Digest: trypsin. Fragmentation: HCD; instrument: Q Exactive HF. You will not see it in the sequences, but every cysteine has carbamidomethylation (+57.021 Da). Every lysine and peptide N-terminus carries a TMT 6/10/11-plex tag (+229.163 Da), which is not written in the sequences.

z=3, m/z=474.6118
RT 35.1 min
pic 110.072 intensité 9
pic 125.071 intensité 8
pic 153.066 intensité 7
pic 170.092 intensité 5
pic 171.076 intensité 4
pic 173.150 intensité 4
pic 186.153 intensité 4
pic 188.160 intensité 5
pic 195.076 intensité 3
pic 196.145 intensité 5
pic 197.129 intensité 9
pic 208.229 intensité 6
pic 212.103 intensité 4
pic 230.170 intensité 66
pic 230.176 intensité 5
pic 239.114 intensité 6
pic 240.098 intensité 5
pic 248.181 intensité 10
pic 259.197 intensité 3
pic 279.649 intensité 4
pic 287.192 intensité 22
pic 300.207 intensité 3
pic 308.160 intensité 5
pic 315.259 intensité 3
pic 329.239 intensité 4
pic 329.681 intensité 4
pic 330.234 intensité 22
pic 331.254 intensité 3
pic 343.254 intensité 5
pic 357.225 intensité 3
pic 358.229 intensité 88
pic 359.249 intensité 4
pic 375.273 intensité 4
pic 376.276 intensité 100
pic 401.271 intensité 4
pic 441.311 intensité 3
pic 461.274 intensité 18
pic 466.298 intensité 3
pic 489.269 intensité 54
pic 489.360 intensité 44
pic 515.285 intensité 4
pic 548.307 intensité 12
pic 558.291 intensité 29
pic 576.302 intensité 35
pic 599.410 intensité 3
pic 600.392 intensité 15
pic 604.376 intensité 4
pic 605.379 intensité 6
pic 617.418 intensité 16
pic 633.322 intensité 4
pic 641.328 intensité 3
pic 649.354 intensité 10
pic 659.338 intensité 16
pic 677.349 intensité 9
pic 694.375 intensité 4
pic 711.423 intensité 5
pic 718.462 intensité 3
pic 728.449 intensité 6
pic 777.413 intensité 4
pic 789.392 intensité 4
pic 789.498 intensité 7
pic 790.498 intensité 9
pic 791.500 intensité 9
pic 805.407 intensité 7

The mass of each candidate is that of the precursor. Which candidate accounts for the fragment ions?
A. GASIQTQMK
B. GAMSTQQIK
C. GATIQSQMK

The answer is B. Count of matched b and y ions: 3 for A, 9 for B and 3 for C.

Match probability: 0.99
Peak labels: 230.170: tag ion | 259.197: a1 | 287.192: b1 | 330.234: a2 | 358.229: b2 | 359.249: y1-NH3 | 376.276: y1 | 461.274: a3 | 489.269: b3 | 489.360: y2 | 548.307: a4 | 558.291: b4-H2O | 576.302: b4 | 599.410: y3-H2O | 600.392: y3-NH3 | 617.418: y3 | 649.354: a5 | 659.338: b5-H2O | 677.349: b5 | 728.449: y4-NH3 | 777.413: a6 | 805.407: b6